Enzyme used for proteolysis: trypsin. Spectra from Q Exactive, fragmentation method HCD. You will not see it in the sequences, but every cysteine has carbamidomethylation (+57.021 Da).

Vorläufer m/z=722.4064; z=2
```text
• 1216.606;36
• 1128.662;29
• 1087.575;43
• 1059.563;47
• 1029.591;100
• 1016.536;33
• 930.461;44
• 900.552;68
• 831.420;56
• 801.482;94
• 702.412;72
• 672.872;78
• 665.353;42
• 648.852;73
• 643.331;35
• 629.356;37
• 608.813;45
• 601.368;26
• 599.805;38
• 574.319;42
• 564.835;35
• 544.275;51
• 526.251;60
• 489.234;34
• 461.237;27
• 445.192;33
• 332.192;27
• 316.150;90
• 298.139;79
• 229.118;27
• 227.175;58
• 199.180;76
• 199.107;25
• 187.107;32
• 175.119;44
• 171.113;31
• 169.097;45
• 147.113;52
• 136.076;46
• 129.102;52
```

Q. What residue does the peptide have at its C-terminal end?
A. Lysine, K.

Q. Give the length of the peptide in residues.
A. 13 residues in total.

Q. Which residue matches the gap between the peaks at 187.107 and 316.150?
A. The separation is 129.043, consistent with glutamate (E) at residue mass 129.043.

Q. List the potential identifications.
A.
#1 VSEVEVVKLENAK, 0.99

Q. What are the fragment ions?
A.
129.102  y(1)-H2O
147.113  y(1)
169.097  b(2)-H2O
187.107  b(2)
229.118  int EV
298.139  b(3)-H2O
316.150  b(3)
332.192  y(3)
445.192  int SEVE
461.237  y(4)
526.251  b(5)-H2O
564.835  y(10)++
574.319  y(5)
629.356  y(11)++
643.331  b(6)
672.872  y(12)++
702.412  y(6)
801.482  y(7)
900.552  y(8)
1029.591  y(9)
1128.662  y(10)

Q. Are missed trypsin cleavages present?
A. Total missed: 1 (after K8).